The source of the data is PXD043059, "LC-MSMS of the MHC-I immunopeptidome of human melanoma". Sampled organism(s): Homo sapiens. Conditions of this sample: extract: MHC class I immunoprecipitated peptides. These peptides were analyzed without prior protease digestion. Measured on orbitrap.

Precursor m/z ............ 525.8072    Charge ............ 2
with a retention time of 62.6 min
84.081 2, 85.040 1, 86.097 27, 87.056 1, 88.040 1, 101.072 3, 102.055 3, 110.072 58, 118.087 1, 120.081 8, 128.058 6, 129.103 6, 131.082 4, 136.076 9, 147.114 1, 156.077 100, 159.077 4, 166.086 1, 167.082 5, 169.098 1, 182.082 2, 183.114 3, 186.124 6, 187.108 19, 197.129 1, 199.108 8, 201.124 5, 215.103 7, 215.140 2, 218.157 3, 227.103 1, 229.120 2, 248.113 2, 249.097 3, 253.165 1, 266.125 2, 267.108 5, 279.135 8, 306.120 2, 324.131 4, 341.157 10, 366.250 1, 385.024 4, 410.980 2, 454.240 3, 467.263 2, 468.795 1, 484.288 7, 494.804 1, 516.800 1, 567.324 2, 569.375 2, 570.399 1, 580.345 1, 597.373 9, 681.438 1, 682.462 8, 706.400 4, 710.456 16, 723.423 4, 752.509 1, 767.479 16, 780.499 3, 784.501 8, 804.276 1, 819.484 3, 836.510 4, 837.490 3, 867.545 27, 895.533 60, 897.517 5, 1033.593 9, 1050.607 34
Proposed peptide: DVIRLIGQH, 0.99
Molecular formula: C46H79N15O13; Calculated monoisotopic mass: 1049.5982 Da; Intensity explained: 75%; Backbone bonds with an ion: 7 of 8; Source protein: WD repeat-containing protein 26 (WDR26, Q9H7D7); Location: 126-134; Species: Homo sapiens; Precursor neutral mass: 1049.600 Da
Peaks accounted for: 156.08: y1, 895.53: b8, 110.07: Imm-H, 1050.61: parent, 867.55: a8, 86.10: Imm-L/I, 187.11: a2, 767.48: b7, 710.46: b6, 341.16: y3, 597.37: b5, 682.46: a6, 484.29: b4, 215.10: b2, 267.11: y2-NH3, 836.51: y7, 324.13: y3-NH3, 723.42: y6, 706.40: y6-NH3, 101.07: Imm-Q, 819.48: y7-NH3, 454.24: y4, 467.26: b4-NH3, 569.38: a5, 567.32: y5, 266.13: y2-H2O, 88.04: a1, 516.80: parent-H2O²⁺, 580.35: b5-NH3